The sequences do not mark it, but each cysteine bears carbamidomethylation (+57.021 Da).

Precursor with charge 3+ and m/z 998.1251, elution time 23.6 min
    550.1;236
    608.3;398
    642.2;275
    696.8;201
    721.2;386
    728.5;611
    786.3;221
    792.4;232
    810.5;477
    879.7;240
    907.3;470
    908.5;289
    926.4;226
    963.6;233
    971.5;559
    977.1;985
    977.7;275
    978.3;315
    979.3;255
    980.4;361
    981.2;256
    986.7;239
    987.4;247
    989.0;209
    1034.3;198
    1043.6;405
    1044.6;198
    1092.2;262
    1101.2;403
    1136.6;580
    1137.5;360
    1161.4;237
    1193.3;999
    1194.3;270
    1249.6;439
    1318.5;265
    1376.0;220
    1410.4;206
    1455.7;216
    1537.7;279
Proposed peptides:
1. NGADHLLADAYSGHDGSPEM[Oxidation]QPAPQNKR (confidence 90%)
Formula: C124H190N40O45S | Calculated monoisotopic mass: 2991.3529 Da | Precursor mass error: +0.2 ppm | Matched intensity: 59% | Bonds covered: 13 of 27 | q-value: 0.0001 | Source protein: NMDA receptor synaptonuclear signaling and neuronal migration factor (NSMF, Q6X4W1) | Taxon: Homo sapiens | Residues the ladder does not order: N1-A3, S12-H14, G16-Q21, P22-A23, P24-R28
Assignments: b6 = 608.3, y5 = 642.2, b7 = 721.2, b21^3 or y13^2 = 728.5, y14^2 = 786.3, b8 or y7-H2O = 792.4, y7 = 810.5, b9 = 907.3, b9 13C = 908.5, y17^2 = 926.4, b10 = 978.3, y19-H2O^2 = 1034.3, y19^2 = 1043.6, b21^2 or y20-H2O^2 = 1092.2, y20^2 = 1101.2, y21^2 = 1136.6, y22^2 = 1193.3, y23^2 = 1249.6, y24^2 = 1318.5, y25^2 = 1376.0, y13 = 1455.7, b15 = 1537.7

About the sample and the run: The sample originates from Homo sapiens. Experimental condition: strain: HEK293T; material: cell lysate; extract: FLAG-M2 immunoprecipitation, in-gel digest. Proteolysis: trypsin. Which instrument and fragmentation? Orbitrap Fusion Lumos and CID. Fragments were measured at unit resolution, so match them within 0.5 m/z.